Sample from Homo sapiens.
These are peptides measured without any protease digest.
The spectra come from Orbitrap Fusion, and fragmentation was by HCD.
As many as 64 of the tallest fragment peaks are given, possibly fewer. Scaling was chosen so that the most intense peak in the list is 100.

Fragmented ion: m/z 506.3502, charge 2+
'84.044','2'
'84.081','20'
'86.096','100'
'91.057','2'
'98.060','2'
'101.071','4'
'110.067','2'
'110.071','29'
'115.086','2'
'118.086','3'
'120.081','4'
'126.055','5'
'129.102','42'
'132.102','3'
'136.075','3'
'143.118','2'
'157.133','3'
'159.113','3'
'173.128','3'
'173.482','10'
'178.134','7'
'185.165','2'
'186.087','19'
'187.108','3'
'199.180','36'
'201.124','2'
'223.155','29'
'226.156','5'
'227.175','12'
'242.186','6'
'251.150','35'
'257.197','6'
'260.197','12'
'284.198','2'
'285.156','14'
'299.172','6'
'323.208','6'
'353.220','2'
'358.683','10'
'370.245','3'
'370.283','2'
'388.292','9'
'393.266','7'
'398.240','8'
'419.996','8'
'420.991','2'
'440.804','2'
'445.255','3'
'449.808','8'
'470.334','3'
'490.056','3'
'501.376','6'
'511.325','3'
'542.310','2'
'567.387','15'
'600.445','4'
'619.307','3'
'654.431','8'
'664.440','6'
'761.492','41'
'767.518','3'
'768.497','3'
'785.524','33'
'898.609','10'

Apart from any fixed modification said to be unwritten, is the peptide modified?
No reportable modification.

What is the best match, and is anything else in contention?
ILGQVIKKL, probability 99%

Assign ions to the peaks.
132.102 y1; 260.197 y2; 388.292 y3; 501.376 y4; 600.445 y5; 785.524 y7; 393.266 y7^2+; 898.609 y8; 449.808 y8^2+; 227.175 b2; 284.198 b3; 511.325 b5; 440.804 b8^2+; 242.186 y2-18; 370.283 y3-18; 768.497 y7-17; 199.180 a2; 285.156 internal GQV; 299.172 internal LGQ; 398.240 internal LGQV; 84.044 Q-17 immonium; 84.081 K-17 immonium; 86.096 L/I immonium; 101.071 Q immonium
Further peaks fit a co-eluting peptide: HLPPPPKLL [z=2] - 251.150 b2; 445.255 b4; 470.334 y4; 542.310 b5; 567.387 y5; 664.440 y6; 761.492 y7